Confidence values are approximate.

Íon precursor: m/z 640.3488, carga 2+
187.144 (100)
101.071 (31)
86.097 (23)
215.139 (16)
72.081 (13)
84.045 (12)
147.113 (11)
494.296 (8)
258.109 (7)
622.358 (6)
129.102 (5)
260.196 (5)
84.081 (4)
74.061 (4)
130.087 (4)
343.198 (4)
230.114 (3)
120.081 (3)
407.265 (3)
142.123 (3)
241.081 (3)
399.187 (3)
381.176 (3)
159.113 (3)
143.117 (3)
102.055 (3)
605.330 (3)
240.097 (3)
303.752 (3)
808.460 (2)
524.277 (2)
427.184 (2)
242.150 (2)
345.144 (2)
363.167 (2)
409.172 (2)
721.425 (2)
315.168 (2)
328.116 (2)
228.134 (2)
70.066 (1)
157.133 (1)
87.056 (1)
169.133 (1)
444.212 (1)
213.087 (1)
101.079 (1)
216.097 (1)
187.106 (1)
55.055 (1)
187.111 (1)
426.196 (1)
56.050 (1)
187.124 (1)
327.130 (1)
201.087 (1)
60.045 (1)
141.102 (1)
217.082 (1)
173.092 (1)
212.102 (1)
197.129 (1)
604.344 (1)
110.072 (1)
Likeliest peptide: TIQESVQSFIK
ID confidence: 99%
Modifications: none | Formula: C57H94N14O19 | Calculated mass: 1278.6820 Da | Precursor mass error: +0.8 ppm | Backbone bonds with an ion: 9 of 10 | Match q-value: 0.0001 | From protein: Phosphate-specific transport system accessory protein PhoU (FTRO_0013590, A0A3F3H1B1) | Location: 26-36 | Taxon: Fructobacillus tropaeoli | Residues the ladder does not order: T1-I2
What each peak is:
| m/z | ion |
|---|---|
| 187.144 | a2 |
| 101.071 | imm Q |
| 86.097 | imm L/I |
| 215.139 | b2 |
| 72.081 | imm V |
| 84.045 | imm E-H2O |
| 147.113 | y1 |
| 494.296 | y4 |
| 258.109 | QE internal |
| 622.358 | y5 |
| 129.102 | y1-H2O |
| 260.196 | y2 |
| 84.081 | imm K-NH3 |
| 74.061 | a1 |
| 130.087 | y1-NH3 |
| 343.198 | b3 |
| 230.114 | QE-CO internal |
| 120.081 | imm F |
| 407.265 | y3 |
| 159.113 | SV-CO internal |
| 102.055 | imm E |
| 605.330 | y5-NH3 |
| 240.097 | QE-H2O internal |
| 808.460 | y7 |
| 524.277 | y9-H2O++ |
| 242.150 | IQ internal |
| 363.167 | QSF internal |
| 721.425 | y6 |
| 315.168 | SVQ internal |
| 228.134 | VQ internal |
| 444.212 | QESV internal |
| 216.097 | QS internal |
| 187.106 | SV internal |
| 60.045 | imm S |
| 217.082 | ES internal |
| 197.129 | b2-H2O |
| 604.344 | y5-H2O |

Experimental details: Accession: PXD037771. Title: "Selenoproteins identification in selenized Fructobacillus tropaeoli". The sample originates from Fructobacillus tropaeoli. Sample details: strain: CRL 2034; material: cell-free extract; medium: MRSf; time: 24 h growth; extract: size-exclusion chromatography selenium peak fraction, trypsin digest. Protease for the digest: trypsin. Measured on Q Exactive HF (HCD).